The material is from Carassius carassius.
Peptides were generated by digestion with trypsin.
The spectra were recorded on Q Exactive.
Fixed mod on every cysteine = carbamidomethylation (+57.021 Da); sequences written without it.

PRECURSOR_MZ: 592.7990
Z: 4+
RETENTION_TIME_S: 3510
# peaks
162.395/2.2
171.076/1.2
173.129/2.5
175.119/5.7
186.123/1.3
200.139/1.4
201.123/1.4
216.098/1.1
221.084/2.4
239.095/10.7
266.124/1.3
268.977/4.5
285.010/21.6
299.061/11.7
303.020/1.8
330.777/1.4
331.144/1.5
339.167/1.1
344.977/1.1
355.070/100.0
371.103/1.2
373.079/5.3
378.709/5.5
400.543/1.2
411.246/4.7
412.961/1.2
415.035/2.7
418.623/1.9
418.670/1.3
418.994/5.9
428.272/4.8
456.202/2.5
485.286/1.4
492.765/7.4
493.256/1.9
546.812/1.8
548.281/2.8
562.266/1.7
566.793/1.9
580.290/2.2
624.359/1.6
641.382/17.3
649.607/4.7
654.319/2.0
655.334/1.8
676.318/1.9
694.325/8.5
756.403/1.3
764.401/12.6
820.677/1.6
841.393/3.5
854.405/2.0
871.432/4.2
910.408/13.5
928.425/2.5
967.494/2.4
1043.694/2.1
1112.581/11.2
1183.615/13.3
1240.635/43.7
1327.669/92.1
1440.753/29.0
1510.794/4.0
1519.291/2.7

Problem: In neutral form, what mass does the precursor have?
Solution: With 1.00728 as the proton mass, (m/z − 1.00728) × 4 = 2367.167 Da.

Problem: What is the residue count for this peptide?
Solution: Length: 21 residues.

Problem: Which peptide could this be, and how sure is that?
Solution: NLHQSNFSLSGAQIDDNVPRR
Confidence in the match: very strong
Other possibilities: -

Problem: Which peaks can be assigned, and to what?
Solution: 175.119 is y1, 428.272 is y3, 641.382 is y5, 756.403 is y6, 378.709 is y6^2, 871.432 is y7, 492.765 is y8^2, 1112.581 is y9, 1183.615 is y10, 1240.635 is y11, 1327.669 is y12, 1440.753 is y13, 764.401 is y14^2, 493.256 is b4, 694.325 is b6, 841.393 is b7, 928.425 is b8, 411.246 is y3-NH3, 624.359 is y5-NH3, 854.405 is y7-NH3, 967.494 is y8-NH3, 548.281 is y9-NH3^2, 655.334 is y12-H2O^2, 676.318 is b6-H2O, 910.408 is b8-H2O, 456.202 is b8-NH3^2, 200.139 is a2, 173.129 is int SL-CO, 201.123 is int SL, 216.098 is int QS, 266.124 is int HQ

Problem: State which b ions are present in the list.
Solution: b4, b6, b7 and b8.